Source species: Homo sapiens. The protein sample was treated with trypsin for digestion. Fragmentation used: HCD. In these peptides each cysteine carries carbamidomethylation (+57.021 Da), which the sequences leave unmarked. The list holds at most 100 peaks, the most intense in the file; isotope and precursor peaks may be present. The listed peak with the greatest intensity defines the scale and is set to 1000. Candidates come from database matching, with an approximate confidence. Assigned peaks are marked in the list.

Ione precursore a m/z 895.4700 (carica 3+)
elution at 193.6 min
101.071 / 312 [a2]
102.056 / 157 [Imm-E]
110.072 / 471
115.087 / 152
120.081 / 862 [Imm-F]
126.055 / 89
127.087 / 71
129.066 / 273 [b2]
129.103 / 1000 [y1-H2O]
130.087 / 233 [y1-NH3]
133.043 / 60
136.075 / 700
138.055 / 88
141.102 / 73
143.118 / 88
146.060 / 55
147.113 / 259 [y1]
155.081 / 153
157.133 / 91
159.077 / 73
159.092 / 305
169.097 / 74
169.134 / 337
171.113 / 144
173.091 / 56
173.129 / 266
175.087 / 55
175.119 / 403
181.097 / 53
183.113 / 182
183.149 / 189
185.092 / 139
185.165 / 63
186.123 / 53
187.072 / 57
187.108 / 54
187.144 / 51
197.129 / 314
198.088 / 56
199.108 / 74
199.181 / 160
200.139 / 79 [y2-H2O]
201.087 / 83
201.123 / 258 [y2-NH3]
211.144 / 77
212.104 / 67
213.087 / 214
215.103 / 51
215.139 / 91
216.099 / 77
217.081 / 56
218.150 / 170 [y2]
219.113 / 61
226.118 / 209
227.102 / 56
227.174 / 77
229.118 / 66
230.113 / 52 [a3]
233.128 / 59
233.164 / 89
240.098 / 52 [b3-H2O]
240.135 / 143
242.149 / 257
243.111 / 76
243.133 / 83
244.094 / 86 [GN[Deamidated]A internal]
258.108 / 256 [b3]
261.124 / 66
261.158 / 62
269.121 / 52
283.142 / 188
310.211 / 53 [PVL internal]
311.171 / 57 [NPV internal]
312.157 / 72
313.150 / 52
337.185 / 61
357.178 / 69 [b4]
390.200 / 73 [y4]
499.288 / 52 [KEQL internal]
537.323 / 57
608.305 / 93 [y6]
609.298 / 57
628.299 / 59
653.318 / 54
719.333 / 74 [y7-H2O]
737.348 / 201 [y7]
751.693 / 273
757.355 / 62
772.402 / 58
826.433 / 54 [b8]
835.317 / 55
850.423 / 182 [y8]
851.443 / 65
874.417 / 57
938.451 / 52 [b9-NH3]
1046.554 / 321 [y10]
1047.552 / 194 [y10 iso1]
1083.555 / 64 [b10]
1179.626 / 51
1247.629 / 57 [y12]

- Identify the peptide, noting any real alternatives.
  GAEVNQVKEQLLQSNPVLEAFGN[Deamidated]AK (very strong)

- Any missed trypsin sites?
  1, on the C-terminal side of K8.

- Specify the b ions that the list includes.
  b2, b3, b4, b8 and b10.